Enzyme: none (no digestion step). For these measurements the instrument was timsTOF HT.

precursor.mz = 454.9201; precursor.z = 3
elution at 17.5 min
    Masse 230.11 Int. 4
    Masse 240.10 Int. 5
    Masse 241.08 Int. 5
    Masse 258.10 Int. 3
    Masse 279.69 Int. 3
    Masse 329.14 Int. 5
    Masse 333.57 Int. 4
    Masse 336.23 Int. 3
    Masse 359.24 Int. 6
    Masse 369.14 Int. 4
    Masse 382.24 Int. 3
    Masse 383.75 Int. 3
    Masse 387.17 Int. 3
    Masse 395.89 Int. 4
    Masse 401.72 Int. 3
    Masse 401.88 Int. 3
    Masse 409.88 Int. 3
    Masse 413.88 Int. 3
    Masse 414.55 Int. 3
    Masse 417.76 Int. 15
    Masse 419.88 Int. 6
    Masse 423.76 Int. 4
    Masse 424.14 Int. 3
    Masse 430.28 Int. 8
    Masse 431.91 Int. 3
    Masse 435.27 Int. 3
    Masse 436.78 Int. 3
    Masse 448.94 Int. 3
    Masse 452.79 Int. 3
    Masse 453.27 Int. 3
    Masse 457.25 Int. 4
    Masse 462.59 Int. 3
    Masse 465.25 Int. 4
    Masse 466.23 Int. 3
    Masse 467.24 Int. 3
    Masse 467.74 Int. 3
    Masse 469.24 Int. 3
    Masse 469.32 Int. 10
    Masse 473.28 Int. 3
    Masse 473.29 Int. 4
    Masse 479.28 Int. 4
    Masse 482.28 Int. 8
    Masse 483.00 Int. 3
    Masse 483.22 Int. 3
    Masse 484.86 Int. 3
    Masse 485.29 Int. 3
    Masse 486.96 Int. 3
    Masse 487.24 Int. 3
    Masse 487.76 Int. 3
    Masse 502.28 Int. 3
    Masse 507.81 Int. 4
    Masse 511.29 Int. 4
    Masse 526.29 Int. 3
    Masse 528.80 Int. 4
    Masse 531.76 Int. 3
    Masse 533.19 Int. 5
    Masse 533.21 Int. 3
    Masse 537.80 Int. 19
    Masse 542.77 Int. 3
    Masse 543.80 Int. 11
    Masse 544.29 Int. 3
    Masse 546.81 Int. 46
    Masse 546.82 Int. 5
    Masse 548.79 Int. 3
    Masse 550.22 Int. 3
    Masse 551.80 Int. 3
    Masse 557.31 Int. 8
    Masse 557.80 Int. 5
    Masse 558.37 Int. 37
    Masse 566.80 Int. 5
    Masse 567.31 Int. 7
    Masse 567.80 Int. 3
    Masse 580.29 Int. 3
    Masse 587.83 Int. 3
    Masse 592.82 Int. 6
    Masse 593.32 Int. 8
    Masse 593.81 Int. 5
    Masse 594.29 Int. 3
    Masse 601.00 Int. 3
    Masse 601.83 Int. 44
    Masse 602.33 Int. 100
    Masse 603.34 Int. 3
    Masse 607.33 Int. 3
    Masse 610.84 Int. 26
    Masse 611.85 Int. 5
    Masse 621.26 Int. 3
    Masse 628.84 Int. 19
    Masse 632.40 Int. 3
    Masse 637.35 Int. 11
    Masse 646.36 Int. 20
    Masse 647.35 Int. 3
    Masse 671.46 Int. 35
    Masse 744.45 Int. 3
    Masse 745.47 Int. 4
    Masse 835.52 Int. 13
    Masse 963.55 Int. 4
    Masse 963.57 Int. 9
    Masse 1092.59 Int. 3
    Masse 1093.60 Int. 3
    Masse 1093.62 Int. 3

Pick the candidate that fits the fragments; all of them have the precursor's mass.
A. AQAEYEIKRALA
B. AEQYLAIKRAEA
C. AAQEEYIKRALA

It is C, AAQEEYIKRALA.

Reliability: 98%
Peak annotations: y5^2+ (279.69); AQE internal (329.14); y6^2+ (336.23); y7^2+ (417.76); y4 (430.28); b8^2+ (467.24); b8^2+ iso1 (467.74); IKRA internal (469.32); y8-18^2+ (473.28); y8^2+ (482.28); y9-18^2+ (537.80); y9^2+ (546.81); QEEY internal (550.22); y5 (558.37); y10-18^2+ (601.83); y10-17^2+ (602.33); y10^2+ (610.84); b11-17^2+ (628.84); b11^2+ (637.35); y11^2+ (646.36); y6 (671.46); y8 (963.57); y9 (1092.59); y9 iso1 (1093.60)